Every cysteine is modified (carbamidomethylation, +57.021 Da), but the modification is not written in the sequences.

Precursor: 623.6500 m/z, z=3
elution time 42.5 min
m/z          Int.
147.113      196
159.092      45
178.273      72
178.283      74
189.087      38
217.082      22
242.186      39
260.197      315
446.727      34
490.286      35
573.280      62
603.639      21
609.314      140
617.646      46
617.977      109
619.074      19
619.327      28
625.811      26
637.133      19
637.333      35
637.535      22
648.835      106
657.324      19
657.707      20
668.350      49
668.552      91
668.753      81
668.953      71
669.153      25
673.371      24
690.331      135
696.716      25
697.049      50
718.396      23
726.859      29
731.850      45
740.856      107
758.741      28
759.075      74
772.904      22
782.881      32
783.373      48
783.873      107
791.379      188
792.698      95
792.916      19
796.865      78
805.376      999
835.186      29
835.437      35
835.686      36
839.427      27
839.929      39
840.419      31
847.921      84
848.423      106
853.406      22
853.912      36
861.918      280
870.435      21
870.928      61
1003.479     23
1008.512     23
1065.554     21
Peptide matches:
#1 (+43.01)-MIREYRQMVETELK 0.85
Molecular formula: C79H133N23O25S2
Theoretical neutral mass: 1867.9284 Da
Error: -0.1 ppm
Matched intensity: 58%
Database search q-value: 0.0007
Observed mass: 1867.928 Da
Order taken from the database: M1-E4, Y5-R6, Q7-M8
Fragment matches:
  147.113 y1 +K
  260.197 y2 +L
  490.286 y4 +TE
  619.327 y5 +E
  718.396 y6 +V
  648.835 y10 2+
  573.280 b4
  446.727 b6 2+ +YR
  625.811 b9 2+ +QMV
  690.331 b10 2+ +E
  740.856 b11 2+ +T
  805.376 b12 2+ +E
  861.918 b13 2+ +L
  242.186 y2-H2O
  839.427 y13-NH3 2+
  1003.479 b7-NH3
  731.850 b11-H2O 2+
  796.865 b12-NH3 2+
  853.406 b13-NH3 2+
  617.646 prec-H2O 3+
  617.977 prec-NH3 3+
  839.929 y13-NH3 2+ isotope
  853.912 b13-NH3 2+ isotope

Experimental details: Species in the dataset: Homo sapiens and Mus musculus. Sample conditions: genotype: JMJD5 catalytically dead mutant. Peptides were produced with trypsin as the protease. MS2 spectra: HCD, acquired on Orbitrap Fusion Lumos.